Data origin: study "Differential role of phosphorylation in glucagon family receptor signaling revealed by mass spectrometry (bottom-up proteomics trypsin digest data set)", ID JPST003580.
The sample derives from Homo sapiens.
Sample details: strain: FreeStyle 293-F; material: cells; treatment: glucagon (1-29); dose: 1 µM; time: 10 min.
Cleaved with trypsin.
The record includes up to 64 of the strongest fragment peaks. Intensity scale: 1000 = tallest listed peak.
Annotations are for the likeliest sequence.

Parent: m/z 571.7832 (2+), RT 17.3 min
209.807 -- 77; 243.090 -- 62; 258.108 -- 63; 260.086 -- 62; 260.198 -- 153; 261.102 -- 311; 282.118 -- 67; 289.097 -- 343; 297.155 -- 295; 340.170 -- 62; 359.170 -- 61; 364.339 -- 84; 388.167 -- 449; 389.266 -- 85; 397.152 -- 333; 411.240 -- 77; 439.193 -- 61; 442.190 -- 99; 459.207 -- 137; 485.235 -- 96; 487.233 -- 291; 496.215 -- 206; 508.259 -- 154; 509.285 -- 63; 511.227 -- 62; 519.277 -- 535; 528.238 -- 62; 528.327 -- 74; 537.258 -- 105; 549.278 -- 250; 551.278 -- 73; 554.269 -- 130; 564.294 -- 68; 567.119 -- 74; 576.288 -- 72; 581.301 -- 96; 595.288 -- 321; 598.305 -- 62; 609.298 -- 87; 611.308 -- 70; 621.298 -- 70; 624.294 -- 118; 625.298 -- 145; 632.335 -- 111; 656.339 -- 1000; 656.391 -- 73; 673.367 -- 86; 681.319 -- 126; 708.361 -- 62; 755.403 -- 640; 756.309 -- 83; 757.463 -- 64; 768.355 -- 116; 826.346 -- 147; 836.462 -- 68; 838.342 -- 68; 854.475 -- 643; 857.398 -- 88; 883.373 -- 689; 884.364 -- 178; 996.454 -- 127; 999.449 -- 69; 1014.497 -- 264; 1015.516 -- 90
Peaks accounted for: 260.198 (y2) | 519.277 (y5) | 656.339 (y6) | 755.403 (y7) | 854.475 (y8) | 1014.497 (y9) | 289.097 (b2) | 388.167 (b3) | 487.233 (b4) | 624.294 (b5) | 681.319 (b6) | 768.355 (b7) | 883.373 (b8) | 442.190 (b8++) | 996.454 (b9) | 836.462 (y8-H2O) | 261.102 (a2) | 260.086 (internal-GSD) | 282.118 (internal-HGS)
Peptide candidates:
  [Carbamidomethyl]-AC[Carbamidomethyl]VVHGSDLK, fairly high, 85%
Calculated mass: 1141.5550 Da
Explained intensity: 56%
Bond coverage: 9 of 9
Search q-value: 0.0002
Observed mass: 1141.552 Da
Order not fixed by the main ion series: none